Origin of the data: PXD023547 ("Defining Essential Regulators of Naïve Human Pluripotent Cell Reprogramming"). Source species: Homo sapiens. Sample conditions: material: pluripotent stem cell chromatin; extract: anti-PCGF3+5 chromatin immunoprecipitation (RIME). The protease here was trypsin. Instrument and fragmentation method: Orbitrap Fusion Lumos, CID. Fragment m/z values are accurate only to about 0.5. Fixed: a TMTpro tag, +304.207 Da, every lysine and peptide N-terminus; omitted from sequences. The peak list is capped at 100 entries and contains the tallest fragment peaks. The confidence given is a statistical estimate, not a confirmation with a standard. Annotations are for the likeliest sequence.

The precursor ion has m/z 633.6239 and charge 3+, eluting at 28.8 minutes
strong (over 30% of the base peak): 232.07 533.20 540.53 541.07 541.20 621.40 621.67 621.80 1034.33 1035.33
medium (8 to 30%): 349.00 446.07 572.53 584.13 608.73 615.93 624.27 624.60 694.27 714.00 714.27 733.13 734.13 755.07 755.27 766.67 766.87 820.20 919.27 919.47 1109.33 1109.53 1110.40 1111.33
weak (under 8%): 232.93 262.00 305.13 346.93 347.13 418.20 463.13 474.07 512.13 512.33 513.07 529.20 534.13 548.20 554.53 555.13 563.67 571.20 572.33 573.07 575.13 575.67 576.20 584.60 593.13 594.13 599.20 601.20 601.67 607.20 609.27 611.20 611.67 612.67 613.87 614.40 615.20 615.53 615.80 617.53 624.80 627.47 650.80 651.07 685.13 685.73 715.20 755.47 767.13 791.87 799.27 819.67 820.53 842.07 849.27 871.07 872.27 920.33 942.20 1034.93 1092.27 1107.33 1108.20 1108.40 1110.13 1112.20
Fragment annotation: no assignments
Hits: no reliable match
Observed mass: 1897.850 Da